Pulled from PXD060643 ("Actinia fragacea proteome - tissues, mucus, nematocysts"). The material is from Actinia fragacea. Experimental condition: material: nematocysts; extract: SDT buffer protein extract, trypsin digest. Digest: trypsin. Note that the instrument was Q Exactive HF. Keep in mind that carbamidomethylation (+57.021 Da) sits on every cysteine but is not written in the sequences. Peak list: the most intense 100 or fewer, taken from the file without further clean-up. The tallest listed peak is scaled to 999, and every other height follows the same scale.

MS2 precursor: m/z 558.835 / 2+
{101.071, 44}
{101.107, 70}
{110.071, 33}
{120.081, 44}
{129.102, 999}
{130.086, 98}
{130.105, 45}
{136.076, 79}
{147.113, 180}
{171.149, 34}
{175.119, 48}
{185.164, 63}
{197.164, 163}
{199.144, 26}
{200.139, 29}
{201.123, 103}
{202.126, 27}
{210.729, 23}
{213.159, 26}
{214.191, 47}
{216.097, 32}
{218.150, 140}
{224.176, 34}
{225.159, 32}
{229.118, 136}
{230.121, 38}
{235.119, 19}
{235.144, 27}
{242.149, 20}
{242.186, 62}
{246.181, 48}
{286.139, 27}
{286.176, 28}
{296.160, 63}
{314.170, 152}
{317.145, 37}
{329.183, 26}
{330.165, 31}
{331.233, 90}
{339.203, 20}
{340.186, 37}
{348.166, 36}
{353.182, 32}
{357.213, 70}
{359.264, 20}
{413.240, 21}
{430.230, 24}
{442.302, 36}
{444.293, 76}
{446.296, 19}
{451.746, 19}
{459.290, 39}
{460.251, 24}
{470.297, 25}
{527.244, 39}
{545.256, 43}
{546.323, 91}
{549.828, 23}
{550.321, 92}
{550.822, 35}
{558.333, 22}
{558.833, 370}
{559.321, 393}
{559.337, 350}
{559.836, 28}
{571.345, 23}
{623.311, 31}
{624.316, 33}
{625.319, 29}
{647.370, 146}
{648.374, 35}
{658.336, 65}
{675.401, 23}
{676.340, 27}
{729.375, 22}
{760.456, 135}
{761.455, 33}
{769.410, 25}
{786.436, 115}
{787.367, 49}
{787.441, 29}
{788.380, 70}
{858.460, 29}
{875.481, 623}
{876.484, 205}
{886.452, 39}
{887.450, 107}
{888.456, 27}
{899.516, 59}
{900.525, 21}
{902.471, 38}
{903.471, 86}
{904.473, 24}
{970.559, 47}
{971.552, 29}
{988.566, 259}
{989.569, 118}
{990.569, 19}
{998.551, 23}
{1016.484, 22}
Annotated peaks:
147.113: y1 +K
218.150: y2 +A
331.233: y3 +L
459.290: y4 +Q
546.323: y5 +S
647.370: y6 +T
760.456: y7 +L
875.481: y8 +D
988.566: y9 +I
242.186: b2 +KI
357.213: b3 +D
470.297: b4 +L
571.345: b5 +T
286.176: b5(2+)
786.436: b7 +SQ
899.516: b8 +L
970.559: b9 +A
129.102: y1-H2O
130.086: y1-NH3
200.139: y2-H2O
201.123: y2-NH3
858.460: y8-NH3
224.176: b2-H2O
225.159: b2-NH3
339.203: b3-H2O
340.186: b3-NH3
769.410: b7-NH3
101.107: a1
214.191: a2
442.302: a4
549.828: precursor-H2O(2+)
550.321: precursor-NH3(2+)
558.833: precursor(2+)
216.097: int(SQ)
229.118: int(ID)
242.149: int(QL)
317.145: int(TSQ)
329.183: int(SQL)
330.165: int(DLT)
430.230: int(LTSQ)
101.071: Q immonium
130.105: y1-H2O iso1
202.126: y2-NH3 iso1
230.121: int(ID) iso1
550.822: precursor-NH3(2+) iso1
559.337: precursor(2+) iso1
559.836: precursor(2+) iso2
648.374: y6 iso1
761.455: y7 iso1
787.441: b7 iso1
876.484: y8 iso1
900.525: b8 iso1
989.569: y9 iso1
990.569: y9 iso2
Peptide: KIDLTSQLAK
Estimated confidence: confident, 99%
PTMs: none | Explained intensity: 70% | Backbone bonds with an ion: 9 of 9 | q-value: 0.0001 | Order not fixed by the main ion series: none